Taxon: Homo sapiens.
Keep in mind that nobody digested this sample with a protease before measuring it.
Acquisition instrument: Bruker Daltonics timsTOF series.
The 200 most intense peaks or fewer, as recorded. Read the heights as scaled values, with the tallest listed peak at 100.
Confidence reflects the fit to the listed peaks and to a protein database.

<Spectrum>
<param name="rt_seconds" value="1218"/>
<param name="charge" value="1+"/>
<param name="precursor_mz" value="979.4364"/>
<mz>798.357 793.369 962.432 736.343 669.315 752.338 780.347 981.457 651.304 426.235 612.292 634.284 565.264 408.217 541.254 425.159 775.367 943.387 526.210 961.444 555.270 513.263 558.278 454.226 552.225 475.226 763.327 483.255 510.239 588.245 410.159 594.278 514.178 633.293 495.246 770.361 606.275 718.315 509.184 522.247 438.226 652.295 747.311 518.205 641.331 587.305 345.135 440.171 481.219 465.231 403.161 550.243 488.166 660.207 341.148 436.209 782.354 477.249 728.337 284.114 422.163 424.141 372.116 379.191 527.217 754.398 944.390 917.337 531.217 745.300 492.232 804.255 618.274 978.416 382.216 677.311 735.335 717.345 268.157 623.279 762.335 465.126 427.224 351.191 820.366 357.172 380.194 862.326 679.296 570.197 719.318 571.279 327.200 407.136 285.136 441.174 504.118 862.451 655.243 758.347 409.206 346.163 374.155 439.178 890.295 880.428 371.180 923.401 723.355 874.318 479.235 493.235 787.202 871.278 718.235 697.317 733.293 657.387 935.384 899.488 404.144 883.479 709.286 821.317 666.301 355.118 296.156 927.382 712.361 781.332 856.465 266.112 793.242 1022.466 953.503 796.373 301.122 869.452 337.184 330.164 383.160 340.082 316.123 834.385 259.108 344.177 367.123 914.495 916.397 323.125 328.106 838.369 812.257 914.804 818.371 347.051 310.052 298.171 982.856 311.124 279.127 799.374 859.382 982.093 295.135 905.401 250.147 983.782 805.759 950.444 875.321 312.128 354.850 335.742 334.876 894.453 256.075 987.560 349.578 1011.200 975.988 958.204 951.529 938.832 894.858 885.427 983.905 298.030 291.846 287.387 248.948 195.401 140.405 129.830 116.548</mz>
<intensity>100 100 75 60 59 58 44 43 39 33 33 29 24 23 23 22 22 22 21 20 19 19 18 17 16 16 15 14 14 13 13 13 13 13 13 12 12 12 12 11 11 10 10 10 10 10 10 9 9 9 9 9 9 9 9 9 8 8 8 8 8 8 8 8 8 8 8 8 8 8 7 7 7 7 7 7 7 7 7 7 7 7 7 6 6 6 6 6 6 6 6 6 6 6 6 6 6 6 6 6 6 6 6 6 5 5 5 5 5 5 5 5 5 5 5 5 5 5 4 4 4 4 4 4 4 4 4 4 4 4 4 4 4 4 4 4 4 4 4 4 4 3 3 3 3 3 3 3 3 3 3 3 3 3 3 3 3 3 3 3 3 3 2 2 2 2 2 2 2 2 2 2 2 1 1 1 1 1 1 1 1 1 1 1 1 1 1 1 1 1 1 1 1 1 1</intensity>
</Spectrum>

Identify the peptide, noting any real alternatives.
GEGPLSQEY 99%

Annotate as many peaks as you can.
  311.124 y2
  439.178 y3
  526.210 y4
  736.343 y6
  793.369 y7
  341.148 b4
  454.226 b5
  541.254 b6
  669.315 b7
  798.357 b8
  509.184 y4-NH3
  651.304 b7-H2O
  652.295 b7-NH3
  780.347 b8-H2O
  781.332 b8-NH3
  426.235 a5
  513.263 a6
  770.361 a8
  298.171 internal PLS
  345.135 internal SQE
  555.270 internal PLSQE
  527.217 y4+i
  799.374 b8+i

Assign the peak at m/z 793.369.
The ion at m/z 793.369 is y7, corresponding to the last 7 residues (GPLSQEY), charge 1+.